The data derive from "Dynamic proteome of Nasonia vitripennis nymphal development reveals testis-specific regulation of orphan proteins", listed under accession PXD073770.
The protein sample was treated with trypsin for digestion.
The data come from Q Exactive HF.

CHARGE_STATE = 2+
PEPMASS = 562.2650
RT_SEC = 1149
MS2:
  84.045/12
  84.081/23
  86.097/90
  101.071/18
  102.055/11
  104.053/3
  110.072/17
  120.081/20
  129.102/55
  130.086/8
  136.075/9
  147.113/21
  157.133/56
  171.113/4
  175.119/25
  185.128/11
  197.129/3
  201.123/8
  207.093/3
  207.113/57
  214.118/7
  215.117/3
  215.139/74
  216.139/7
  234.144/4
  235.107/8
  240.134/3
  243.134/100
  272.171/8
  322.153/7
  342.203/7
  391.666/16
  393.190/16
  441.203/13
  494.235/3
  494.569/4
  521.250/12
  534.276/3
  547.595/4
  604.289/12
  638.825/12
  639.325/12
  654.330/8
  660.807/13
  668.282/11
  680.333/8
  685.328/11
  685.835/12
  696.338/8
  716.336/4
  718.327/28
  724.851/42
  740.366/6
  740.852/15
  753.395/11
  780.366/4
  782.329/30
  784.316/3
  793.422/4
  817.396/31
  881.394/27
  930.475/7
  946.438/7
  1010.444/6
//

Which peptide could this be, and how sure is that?
LEVNM(+15.99)QAM(+15.99)R
Estimated confidence: very high, 99%

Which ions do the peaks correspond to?
- 243.134: b2
- 86.097: imm L/I
- 215.139: a2
- 817.396: y7-64
- 782.329: y6
- 718.327: y6-64
- 881.394: y7
- 175.119: y1
- 101.071: imm Q
- 393.190: y3
- 391.666: y6(2+)
- 441.203: y7(2+)
- 84.045: imm E-18
- 521.250: y4
- 604.289: y5-64
- 668.282: y5
- 102.055: imm E
- 342.203: b3
- 214.118: internal-VN
- 322.153: y2
- 946.438: y8-64
- 1010.444: y8
- 104.053: imm M

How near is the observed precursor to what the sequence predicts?
The calculated m/z equals 562.2654; accordingly, the error equals -0.6 ppm.

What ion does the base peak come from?
What appears at m/z 243.134 is b2, namely the first 2 residues (LE), charge 1+.

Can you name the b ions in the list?
b2 and b3.

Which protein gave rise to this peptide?
Myosin heavy chain, non-muscle (A0A7M7PWB7), residues 1576 to 1584; number of other genes with the same peptide: 3.